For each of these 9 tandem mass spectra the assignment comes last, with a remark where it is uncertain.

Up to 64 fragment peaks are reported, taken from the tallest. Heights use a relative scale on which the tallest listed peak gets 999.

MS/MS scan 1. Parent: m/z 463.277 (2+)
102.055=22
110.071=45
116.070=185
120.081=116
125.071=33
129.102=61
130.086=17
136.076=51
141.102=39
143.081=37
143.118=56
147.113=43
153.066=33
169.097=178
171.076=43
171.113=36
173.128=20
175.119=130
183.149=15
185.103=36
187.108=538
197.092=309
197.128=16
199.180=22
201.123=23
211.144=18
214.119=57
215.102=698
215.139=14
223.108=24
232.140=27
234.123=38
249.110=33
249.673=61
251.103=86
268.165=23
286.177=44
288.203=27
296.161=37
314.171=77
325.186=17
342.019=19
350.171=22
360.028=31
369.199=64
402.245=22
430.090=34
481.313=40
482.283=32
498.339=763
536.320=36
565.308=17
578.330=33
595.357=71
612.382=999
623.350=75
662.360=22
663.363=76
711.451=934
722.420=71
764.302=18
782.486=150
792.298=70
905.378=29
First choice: [Acetyl]-TAVNPLLR, high, 85%; or none of these, very low, 15%
Backbone bonds with an ion: 6 of 7; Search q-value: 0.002
Peak annotations:
116.070,a1
143.118,int. AV-28
171.113,int. AV
175.119,y1
183.149,int. PL-28
187.108,a2
197.092,b2-18
211.144,int. PL
214.119,int. VN
215.102,b2
249.673,y4^2+
286.177,a3
288.203,y2
296.161,b3-18
314.171,b3
325.186,int. NPL
481.313,y4-17
498.339,y4
595.357,y5-17
612.382,y5
711.451,y6
782.486,y7

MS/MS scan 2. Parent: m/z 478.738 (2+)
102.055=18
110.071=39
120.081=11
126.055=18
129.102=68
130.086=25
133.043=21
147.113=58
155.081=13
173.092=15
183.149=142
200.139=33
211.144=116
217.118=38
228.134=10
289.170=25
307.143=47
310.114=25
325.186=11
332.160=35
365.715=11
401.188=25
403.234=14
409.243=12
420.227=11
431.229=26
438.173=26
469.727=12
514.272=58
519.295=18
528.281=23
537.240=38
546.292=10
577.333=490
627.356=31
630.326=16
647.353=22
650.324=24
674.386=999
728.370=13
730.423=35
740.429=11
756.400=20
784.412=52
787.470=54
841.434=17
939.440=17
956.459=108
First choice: DGHQVLC[Carbamidomethyl]K, high, 90%
Backbone bonds with an ion: 7 of 7; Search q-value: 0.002
Peak annotations:
110.071,H immonium
129.102,y1-18
130.086,y1-17
133.043,C(cam) immonium
147.113,y1
307.143,y2
310.114,b3
420.227,y3
438.173,b4
469.727,precursor-18^2+
519.295,y4
537.240,b5
630.326,y5-17
647.353,y5
650.324,b6
784.412,y6
841.434,y7
956.459,precursor

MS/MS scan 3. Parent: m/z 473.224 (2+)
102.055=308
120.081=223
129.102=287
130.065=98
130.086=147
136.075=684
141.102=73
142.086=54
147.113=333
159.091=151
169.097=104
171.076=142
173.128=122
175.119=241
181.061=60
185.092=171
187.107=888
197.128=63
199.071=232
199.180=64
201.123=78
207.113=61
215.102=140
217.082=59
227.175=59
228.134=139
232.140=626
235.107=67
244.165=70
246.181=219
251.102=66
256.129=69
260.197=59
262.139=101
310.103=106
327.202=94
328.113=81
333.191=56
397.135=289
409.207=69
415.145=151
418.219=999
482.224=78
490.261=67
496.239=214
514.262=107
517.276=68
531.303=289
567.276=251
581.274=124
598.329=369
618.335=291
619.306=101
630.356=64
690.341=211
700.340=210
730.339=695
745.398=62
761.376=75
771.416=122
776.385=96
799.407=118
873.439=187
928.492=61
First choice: ESE[Dehydrated]SLWGR, low, 45%; or E[Dehydrated]SESLWGR, very low, 30%; or ES[Dehydrated]ESLWGR, very low, 15%
Peak annotations (top candidate):
102.055,a1
159.091,W immonium
175.119,y1
199.071,b2-18
217.082,b2
232.140,y2
310.103,b3-18
328.113,b3
397.135,b4-18
415.145,b4
418.219,y3
531.303,y4
618.335,y5

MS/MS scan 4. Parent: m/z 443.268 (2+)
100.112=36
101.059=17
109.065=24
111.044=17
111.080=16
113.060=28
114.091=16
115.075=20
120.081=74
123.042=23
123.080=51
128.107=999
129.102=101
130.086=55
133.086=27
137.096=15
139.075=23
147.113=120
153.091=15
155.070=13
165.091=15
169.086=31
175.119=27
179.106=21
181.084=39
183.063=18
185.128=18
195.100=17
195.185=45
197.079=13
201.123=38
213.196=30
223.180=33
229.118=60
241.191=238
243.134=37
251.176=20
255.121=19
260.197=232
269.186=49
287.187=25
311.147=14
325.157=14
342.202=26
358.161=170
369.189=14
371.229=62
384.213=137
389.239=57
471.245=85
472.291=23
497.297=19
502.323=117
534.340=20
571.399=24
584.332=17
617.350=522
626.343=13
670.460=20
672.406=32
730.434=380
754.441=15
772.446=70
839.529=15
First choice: [Acetyl]-ILDIELK, very low, 30%; or [Acetyl]-LIDLELK, very low, 30%; or [Acetyl]-IIDLEIK, very low, 30%; or none of these, very low, 10%
Peak annotations (top candidate):
128.107,a1
129.102,y1-18
130.086,y1-17
147.113,y1
201.123,int. LD-28
229.118,int. LD
241.191,a2
243.134,int. IE
251.176,b2-18
260.197,y2
269.186,b2
342.202,int. LDI
358.161,int. DIE
371.229,y3-18
384.213,b3
389.239,y3
471.245,int. LDIE
497.297,b4
502.323,y4
617.350,y5
626.343,b5
730.434,y6

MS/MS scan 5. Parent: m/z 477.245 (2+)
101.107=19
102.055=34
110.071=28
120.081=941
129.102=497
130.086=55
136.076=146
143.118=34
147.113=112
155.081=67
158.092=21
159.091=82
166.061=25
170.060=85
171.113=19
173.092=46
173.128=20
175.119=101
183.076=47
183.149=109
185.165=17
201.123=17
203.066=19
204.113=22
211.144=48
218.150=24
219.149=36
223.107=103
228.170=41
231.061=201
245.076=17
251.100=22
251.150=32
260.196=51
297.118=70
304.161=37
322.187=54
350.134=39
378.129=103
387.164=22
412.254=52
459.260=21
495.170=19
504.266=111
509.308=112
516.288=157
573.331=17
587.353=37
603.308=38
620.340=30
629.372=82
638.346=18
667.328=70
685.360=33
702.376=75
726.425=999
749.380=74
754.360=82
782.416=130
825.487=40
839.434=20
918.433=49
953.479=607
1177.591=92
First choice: WQEPPPAK selected as M+1, moderate, 65%; or WQ[Deamidated]EPPPAK, very low, 20%; or none of these, very low, 15%
Peak annotations (top candidate):
101.107,K immonium
102.055,E immonium
129.102,y1-18
130.086,y1-17
147.113,y1
159.091,W immonium
201.123,y2-17
218.150,y2
412.254,y4
509.308,y5
620.340,y6-18
638.346,y6
749.380,y7-17

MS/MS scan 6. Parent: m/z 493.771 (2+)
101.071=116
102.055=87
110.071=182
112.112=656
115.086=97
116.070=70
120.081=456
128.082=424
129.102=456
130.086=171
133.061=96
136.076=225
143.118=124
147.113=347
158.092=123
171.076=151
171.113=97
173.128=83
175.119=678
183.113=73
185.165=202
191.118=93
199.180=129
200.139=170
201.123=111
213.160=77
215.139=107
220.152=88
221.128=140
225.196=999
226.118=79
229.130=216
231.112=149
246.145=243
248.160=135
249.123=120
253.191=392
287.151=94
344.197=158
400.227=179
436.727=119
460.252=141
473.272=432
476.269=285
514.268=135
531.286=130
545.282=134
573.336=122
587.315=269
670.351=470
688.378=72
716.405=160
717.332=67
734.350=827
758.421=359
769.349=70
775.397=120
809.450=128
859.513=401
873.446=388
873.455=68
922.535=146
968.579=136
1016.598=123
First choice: [Delta:H(2)C(2)]-LLM[Oxidation]NPQTK, low, 55%; or none of these, low, 45%
Peak annotations:
101.071,Q immonium
112.112,a1
129.102,y1-18
130.086,y1-17
147.113,y1
225.196,a2
248.160,y2
253.191,b2
400.227,b3
473.272,y4
514.268,b4
587.315,y5
670.351,y6-64
734.350,y6

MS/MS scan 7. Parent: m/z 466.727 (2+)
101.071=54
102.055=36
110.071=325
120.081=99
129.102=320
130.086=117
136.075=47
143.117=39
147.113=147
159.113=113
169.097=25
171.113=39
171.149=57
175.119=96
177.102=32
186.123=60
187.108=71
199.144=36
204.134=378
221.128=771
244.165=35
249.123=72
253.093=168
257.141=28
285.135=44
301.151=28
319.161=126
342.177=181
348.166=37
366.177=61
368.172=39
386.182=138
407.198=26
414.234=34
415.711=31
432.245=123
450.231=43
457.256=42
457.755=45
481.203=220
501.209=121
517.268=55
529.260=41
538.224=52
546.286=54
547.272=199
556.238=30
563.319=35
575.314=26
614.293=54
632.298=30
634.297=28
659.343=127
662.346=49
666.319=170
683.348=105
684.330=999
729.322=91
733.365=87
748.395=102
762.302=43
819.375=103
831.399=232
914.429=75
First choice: TFHDLN[Deamidated]GK, very high, 99%
Backbone bonds with an ion: 7 of 7; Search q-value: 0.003
Peak annotations:
110.071,H immonium
120.081,F immonium
129.102,y1-18
130.086,y1-17
147.113,y1
186.123,y2-18
187.108,y2-17
204.134,y2
221.128,a2
249.123,b2
253.093,int. HD
257.141,int. FH-28
285.135,int. FH
301.151,y3-18
319.161,y3
366.177,int. HDL
368.172,b3-18
386.182,b3
407.198,y7-18^2+
414.234,y4-18
432.245,y4
481.203,int. HDLN[Deamidated]
501.209,b4
529.260,y5-18
547.272,y5
614.293,b5
666.319,y6-18
684.330,y6
729.322,b6
831.399,y7

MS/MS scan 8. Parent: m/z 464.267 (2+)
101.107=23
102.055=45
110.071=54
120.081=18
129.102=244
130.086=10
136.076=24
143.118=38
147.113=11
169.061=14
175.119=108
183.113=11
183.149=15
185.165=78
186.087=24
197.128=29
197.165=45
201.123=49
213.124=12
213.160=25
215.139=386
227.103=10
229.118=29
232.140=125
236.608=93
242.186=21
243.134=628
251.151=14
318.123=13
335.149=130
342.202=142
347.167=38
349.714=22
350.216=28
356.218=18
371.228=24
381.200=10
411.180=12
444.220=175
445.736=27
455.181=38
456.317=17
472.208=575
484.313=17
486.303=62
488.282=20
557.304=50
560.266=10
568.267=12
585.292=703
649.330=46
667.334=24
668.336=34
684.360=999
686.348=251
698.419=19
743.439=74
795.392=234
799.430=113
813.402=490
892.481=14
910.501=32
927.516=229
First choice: KIEIPN[Deamidated]GR, high, 90%
Backbone bonds with an ion: 7 of 7; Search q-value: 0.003
Peak annotations:
101.107,a1
102.055,E immonium
175.119,y1
232.140,y2
242.186,b2
347.167,y3
371.228,b3
444.220,y4
456.317,a4
484.313,b4
557.304,y5
668.336,y6-18
686.348,y6
799.430,y7

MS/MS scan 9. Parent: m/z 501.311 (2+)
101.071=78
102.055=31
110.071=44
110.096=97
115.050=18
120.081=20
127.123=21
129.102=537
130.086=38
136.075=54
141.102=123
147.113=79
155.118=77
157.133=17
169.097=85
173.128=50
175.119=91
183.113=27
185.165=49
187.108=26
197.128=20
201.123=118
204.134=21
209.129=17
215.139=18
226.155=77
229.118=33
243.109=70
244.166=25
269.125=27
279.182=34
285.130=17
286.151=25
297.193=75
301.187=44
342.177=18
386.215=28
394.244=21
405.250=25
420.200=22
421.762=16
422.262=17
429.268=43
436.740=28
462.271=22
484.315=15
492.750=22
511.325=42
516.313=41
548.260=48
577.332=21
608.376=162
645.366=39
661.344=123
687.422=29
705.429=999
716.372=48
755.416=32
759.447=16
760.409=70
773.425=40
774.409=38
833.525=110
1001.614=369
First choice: [Delta:H(2)C(2)]-AAKPPPIGPK, moderate, 80%; or none of these, very low, 20%
Peak annotations:
129.102,y1-18
130.086,y1-17
141.102,a2
147.113,y1
169.097,b2
226.155,y2-18
244.166,y2
279.182,b3-18
297.193,b3
301.187,y3
394.244,b4
405.250,int. PPPI
462.271,int. PPPIG
511.325,y5
608.376,y6
705.429,y7
833.525,y8
1001.614,precursor

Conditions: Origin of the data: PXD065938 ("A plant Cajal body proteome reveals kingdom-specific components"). The sample under study is from Nicotiana benthamiana. The study isolates plant Cajal bodies from Nicotiana benthamiana leaves by fluorescence-activated nuclei and particle sorting of coilin-GFP-labelled particles and profiles them by label-free proteomics against nuclear input and negative-control samples. TurboID proximity labelling with Cajal body proteins as baits, against free TurboID, complements the isolated proteome. The deposited runs are search-engine peak list partitions, each pooling spectra from all samples of one experiment. Digestion of the proteins employed trypsin. The peak lists were processed by MaxQuant, which moves fragments of known charge to their 1+ m/z.